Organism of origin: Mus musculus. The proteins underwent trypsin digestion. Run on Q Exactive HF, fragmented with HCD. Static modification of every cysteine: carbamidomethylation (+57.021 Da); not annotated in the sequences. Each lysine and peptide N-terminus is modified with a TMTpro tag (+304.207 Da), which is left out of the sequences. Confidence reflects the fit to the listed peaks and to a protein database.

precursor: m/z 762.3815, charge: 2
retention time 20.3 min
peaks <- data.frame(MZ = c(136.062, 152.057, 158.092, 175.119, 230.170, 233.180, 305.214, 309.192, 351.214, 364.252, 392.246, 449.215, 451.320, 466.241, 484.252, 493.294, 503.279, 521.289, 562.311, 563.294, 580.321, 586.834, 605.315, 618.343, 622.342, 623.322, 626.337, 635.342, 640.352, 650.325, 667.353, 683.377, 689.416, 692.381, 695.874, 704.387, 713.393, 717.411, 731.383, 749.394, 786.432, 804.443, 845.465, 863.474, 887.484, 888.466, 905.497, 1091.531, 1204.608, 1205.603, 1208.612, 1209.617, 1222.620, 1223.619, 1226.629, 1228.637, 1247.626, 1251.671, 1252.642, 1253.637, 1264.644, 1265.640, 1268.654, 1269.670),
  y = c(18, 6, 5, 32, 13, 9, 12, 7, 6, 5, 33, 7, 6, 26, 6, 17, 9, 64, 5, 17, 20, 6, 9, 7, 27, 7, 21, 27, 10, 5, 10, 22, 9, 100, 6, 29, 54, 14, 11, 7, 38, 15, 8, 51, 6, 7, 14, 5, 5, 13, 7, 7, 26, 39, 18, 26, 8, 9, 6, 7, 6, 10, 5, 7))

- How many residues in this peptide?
  Peptide length = 10 residues.

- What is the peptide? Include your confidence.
  SEPVS[+79.9663]PPRDR
Estimated confidence: confident, 99%

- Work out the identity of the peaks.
  521.289 [b2], 713.393 [precursor-98^2], 786.432 [b5-98], 392.246 [b1], 175.119 [y1], 622.342 [y5-18], 466.241 [int(PPRD)], 626.337 [b9-98^2], 493.294 [a2], 717.411 [b4], 905.497 [y8-98], 305.214 [intact tag], 640.352 [y5], 1251.671 [b9-98], 689.416 [a4], 503.279 [b2-18], 623.322 [y5-17], 618.343 [b3], 351.214 [int(PPR)], 364.252 [a1], 158.092 [y1-17]

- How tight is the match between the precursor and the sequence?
  The calculated m/z is 762.3806, so the error is +1.2 ppm.

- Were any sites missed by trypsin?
  1, namely after R8.

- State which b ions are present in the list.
  b1, b2, b3 and b4.

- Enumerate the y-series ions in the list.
  y1 and y5.